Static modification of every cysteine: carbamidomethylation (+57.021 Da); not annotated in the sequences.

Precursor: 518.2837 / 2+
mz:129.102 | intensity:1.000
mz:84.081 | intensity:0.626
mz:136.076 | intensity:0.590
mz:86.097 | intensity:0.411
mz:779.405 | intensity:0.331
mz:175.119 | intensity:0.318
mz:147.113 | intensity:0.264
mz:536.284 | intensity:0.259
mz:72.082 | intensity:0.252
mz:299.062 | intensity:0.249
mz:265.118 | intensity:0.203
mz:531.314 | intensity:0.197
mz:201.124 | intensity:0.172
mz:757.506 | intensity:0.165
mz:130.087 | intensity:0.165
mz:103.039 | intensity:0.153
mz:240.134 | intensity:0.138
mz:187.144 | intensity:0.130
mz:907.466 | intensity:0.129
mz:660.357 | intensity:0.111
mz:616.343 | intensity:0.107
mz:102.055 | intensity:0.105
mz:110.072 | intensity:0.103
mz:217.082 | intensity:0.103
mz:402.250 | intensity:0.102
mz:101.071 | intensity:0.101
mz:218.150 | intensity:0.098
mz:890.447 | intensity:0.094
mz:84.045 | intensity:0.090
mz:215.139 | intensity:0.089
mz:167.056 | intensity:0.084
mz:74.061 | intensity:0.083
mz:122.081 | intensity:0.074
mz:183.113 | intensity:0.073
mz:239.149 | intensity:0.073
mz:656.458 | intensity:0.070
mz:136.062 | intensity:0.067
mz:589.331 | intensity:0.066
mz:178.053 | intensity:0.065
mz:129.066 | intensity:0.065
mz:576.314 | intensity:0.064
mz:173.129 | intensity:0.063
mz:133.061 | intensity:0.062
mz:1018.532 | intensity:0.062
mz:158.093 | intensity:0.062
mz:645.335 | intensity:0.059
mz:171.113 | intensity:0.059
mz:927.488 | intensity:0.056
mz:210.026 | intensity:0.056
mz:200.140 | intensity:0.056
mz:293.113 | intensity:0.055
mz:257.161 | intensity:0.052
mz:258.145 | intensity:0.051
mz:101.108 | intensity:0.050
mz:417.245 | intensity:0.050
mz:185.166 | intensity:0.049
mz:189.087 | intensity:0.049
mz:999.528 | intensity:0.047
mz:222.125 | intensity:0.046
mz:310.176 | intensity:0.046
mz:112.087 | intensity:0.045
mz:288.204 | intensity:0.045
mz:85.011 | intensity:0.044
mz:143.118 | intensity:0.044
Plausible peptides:
1) KQYVDNIR	0.99
Formula: C45H74N14O14; Precursor error: +1.9 ppm; Taxon: Saccharomyces cerevisiae; Observed mass: 1034.553 Da
Explained peaks: 72.082 -> imm V; 84.045 -> imm Q-NH3; 84.081 -> imm K-NH3; 86.097 -> imm L/I; 101.071 -> imm Q; 101.108 -> a1; 112.087 -> imm R-NH3; 136.076 -> imm Y; 158.093 -> y1-NH3; 175.119 -> y1; 239.149 -> b2-H2O; 240.134 -> b2-NH3; 257.161 -> b2; 288.204 -> y2; 402.250 -> y3; 616.343 -> y5; 779.405 -> y6; 907.466 -> y7

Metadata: The study's record names Chlamydomonas reinhardtii and Saccharomyces cerevisiae. The study asks how the ER membrane protein Ema19 affects the fate of mitochondrial precursor proteins that fail to be imported in yeast. Sample conditions: material: cell lysate; medium: full medium with 2% glucose; extract: GFP-Trap co-immunoprecipitation, on-bead tryptic digest. The proteins underwent trypsin digestion. Spectra were acquired on Q Exactive HF. Fragment peaks have been charge-reduced to 1+ wherever their charge could be determined.